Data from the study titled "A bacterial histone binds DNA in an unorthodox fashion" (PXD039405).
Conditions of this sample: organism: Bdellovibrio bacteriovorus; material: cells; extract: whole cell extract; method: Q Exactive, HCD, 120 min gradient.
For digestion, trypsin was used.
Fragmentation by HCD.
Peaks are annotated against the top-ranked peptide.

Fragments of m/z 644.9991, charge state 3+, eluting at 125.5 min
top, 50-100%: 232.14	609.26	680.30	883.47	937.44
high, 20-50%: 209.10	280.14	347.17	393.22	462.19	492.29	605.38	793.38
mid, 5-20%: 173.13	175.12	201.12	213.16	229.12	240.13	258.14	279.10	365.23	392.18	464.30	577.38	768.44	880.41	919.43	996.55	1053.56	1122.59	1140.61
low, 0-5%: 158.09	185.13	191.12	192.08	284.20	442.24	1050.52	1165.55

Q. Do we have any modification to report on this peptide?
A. None to report.

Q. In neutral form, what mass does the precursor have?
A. 1931.975 Da, obtained as 3 × (m/z − 1.00728).

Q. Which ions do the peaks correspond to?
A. y1 175.12 | y2 232.14 | y3 347.17 | y4 462.19 | y5 609.26 | y6 680.30 | y7 793.38 | y8 880.41 | y9 937.44 | y10 1050.52 | y11 1165.55 | b2 209.10 | b3 280.14 | b4 393.22 | b5 492.29 | b6 605.38 | b7 768.44 | b8 883.47 | b8++ 442.24 | b9 996.55 | b11 1140.61 | y1-NH3 158.09 | y9-H2O 919.43 | b11-H2O 1122.59 | a4 365.23 | a5 464.30 | a6 577.38 | SL-CO internal 173.13 | AI internal 185.13 | SL internal 201.12 | IV internal 213.16 | DI internal 229.12 | IGS-H2O internal 240.13 | IGS internal 258.14 | YD internal 279.10 | AIV internal 284.20 | LYD internal 392.18

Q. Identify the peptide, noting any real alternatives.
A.
* AHAIVLYDIGSLAFDDGR (secure)

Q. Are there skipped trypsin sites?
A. There are none.